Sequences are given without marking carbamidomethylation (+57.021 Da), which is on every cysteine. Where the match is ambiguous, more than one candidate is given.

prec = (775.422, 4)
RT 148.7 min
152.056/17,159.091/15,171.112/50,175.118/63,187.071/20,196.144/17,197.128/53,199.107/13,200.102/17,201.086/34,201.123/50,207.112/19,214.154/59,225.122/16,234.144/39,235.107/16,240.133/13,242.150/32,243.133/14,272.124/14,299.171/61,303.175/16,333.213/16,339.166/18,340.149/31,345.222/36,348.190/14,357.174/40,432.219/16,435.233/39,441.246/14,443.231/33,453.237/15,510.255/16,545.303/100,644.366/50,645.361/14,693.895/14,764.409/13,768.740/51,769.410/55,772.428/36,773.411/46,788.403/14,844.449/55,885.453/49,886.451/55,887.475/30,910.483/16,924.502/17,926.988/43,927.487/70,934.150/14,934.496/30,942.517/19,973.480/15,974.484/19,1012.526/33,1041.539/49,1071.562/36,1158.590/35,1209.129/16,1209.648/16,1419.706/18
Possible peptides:
* GIQAAEISAILKDQIKNFGQEAEVAEIGR (90%)
Mods: none
Elemental formula: C135H224N38O45
Explained intensity: 35%
Protein's organism: Ruegeria pomeroyi
Residues whose order the peaks leave open: G1-I2, E6-K16, N17-F18, G19-Q20, A25-E26, I27-G28
Marked peaks:
152.056/17 ?,159.091/15 ?,171.112/50 b2,175.118/63 y1,187.071/20 ?,196.144/17 ?,197.128/53 ?,199.107/13 ?,200.102/17 ?,201.086/34 ?,201.123/50 ?,207.112/19 ?,214.154/59 ?,225.122/16 ?,234.144/39 ?,235.107/16 ?,240.133/13 ?,242.150/32 ?,243.133/14 ?,272.124/14 internal AAE,299.171/61 b3,303.175/16 ?,333.213/16 ?,339.166/18 ?,340.149/31 ?,345.222/36 y3,348.190/14 ?,357.174/40 internal DQI,432.219/16 ?,435.233/39 ?,441.246/14 b5,443.231/33 ?,453.237/15 ?,510.255/16 ?,545.303/100 y5,644.366/50 y6,645.361/14 ?,693.895/14 ?,764.409/13 ?,768.740/51 ?,769.410/55 ?,772.428/36 ?,773.411/46 y7,788.403/14 ?,844.449/55 y8,885.453/49 ?,886.451/55 y16-NH3^2+,887.475/30 ?,910.483/16 y25^3+,924.502/17 ?,926.988/43 ?,927.487/70 ?,934.150/14 y26^3+,934.496/30 ?,942.517/19 ?,973.480/15 y9,974.484/19 ?,1012.526/33 ?,1041.539/49 ?,1071.562/36 ?,1158.590/35 y11,1209.129/16 ?,1209.648/16 ?,1419.706/18 y13

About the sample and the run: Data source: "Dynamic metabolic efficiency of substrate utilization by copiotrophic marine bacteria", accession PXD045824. The study's record names Alteromonas macleodii and Ruegeria pomeroyi DSS-3. The sample: strain: DSS-3; material: cells; medium: glucose + acetate. The enzyme used for digestion was trypsin. The instrument used was Orbitrap Fusion.